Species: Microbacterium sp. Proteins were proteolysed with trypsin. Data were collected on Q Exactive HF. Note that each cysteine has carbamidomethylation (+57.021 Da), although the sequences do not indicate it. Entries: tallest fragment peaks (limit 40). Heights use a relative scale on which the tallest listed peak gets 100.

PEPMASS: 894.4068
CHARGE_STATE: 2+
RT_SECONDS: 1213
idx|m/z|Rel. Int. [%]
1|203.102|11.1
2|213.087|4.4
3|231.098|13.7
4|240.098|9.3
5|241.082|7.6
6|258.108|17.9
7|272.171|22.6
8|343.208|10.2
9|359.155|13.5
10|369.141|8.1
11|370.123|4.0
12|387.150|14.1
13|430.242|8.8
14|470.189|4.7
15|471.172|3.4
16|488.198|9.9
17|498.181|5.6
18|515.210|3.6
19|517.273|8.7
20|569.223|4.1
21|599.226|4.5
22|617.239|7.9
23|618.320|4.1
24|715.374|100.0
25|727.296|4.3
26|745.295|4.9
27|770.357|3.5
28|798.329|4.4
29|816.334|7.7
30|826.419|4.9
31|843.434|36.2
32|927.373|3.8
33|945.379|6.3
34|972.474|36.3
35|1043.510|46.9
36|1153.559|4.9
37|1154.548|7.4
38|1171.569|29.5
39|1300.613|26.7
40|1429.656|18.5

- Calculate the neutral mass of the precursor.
  Neutral mass = 2 × (m/z − 1.00728) = 1786.799 Da.

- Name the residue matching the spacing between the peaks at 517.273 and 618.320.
  That is a gap of 101.047, so it matches threonine (T) (residue mass 101.048).

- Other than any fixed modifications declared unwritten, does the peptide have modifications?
  Modifications to report: none.

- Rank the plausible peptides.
  TEQEEQAEQPTSSAPR
Assignment confidence: near certain

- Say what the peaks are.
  {"203.102": "a2+", "213.087": "b2-H2O+", "231.098": "b2+", "240.098": "EQ-H2O internal", "258.108": "EQ internal", "272.171": "y2+", "343.208": "y3+", "359.155": "b3+", "369.141": "EQE-H2O internal", "387.150": "EQE internal", "430.242": "y4+", "470.189": "b4-H2O+", "471.172": "b4-NH3+", "488.198": "b4+", "515.210": "QEEQ internal", "517.273": "y5+", "599.226": "b5-H2O+", "617.239": "b5+", "618.320": "y6+", "715.374": "y7+", "727.296": "b6-H2O+", "745.295": "b6+", "770.357": "y14-H2O++", "798.329": "b7-H2O+", "816.334": "b7+", "843.434": "y8+", "927.373": "b8-H2O+", "945.379": "b8+", "972.474": "y9+", "1043.510": "y10+", "1153.559": "y11-H2O+", "1154.548": "y11-NH3+", "1171.569": "y11+", "1300.613": "y12+", "1429.656": "y13+"}